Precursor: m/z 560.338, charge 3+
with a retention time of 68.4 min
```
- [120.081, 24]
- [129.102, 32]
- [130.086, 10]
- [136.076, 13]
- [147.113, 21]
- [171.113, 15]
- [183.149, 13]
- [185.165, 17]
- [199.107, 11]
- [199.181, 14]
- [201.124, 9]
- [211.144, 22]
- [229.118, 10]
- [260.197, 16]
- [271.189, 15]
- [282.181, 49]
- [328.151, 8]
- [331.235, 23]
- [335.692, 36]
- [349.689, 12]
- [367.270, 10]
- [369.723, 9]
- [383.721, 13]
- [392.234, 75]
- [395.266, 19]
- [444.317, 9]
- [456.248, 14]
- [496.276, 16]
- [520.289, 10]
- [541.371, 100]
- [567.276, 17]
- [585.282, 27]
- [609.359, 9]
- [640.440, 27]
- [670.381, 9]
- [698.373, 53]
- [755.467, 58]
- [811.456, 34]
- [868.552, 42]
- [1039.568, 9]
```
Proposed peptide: PTEKEIIIDVPLALK
Match probability: 0.80
Alternatives: PTEKEIILDVPLALK (0.20)
Leucine and isoleucine cannot be told apart here.
Measured neutral mass: 1677.992 Da
Peak annotations under the best match: y5 541.37, y7 755.47, b6 698.37, int(PLA) 282.18, y8 868.55, b7 811.46, y1-H2O 129.10, b5 585.28, y6 640.44, y3 331.24, int(PL) 211.14, y1 147.11, int(PLAL) 395.27, b5-H2O 567.28, y2 260.20, a2 171.11, y5^2+ 271.19, b4 456.25, int(PL-CO) 183.15, b6^2+ 349.69, b2 199.11, int(ID) 229.12, b9^2+ 520.29, y1-NH3 130.09, y4 444.32, int(ID-CO) 201.12, y7-NH3^2+ 369.72, a6 670.38, b9 1039.57, b3 328.15

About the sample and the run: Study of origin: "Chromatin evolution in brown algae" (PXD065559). Experimental condition: organism: Undaria pinnatifida; medium: Provasoli enriched seawater; extract: acid-extracted histones, in-gel trypsin digest; method: Orbitrap Astral, data-dependent acquisition. The peptides come from proteins digested with trypsin. The spectra were recorded with HCD fragmentation.